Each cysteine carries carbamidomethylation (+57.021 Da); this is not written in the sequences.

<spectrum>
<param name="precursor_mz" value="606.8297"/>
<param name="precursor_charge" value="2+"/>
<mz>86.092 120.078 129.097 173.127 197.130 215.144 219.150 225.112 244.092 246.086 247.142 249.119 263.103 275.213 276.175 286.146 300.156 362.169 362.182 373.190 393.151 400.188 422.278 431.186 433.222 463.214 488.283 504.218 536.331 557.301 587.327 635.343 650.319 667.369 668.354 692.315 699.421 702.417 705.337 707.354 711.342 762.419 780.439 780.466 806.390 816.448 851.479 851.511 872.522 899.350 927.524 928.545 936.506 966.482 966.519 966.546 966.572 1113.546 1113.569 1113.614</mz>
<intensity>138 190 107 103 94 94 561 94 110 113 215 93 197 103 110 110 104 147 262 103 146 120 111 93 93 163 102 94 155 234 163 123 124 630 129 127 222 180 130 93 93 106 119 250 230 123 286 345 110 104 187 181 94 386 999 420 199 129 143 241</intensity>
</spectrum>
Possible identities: {"VFDAIMNFKK": 0.99}
Species: Homo sapiens
Precursor neutral mass: 1211.645 Da
Order taken from the database: M6-N7
Fragment assignments:
- Imm-F, 120.078
- a2, 219.150
- b2, 247.142
- y2, 275.213
- DAI internal, 300.156
- b3, 362.169
- y3, 422.278
- y9++, 557.301
- y5, 667.369
- y6, 780.439
- y7, 851.479
- y8, 966.519
- y9, 1113.569

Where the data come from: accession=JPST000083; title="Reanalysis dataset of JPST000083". Sample origin: Homo sapiens. iPSC protein digest analysed without prefractionation on a two-meter monolithic silica C18 capillary column coupled to a TripleTOF 5600; data searched with ProteinPilot, X!Tandem and Comet against UniProt/Swiss-Prot human. The sample: strain: 414C2 induced pluripotent stem cell line; material: cells. The digestion used trypsin. The spectra were recorded on TripleTOF 5600.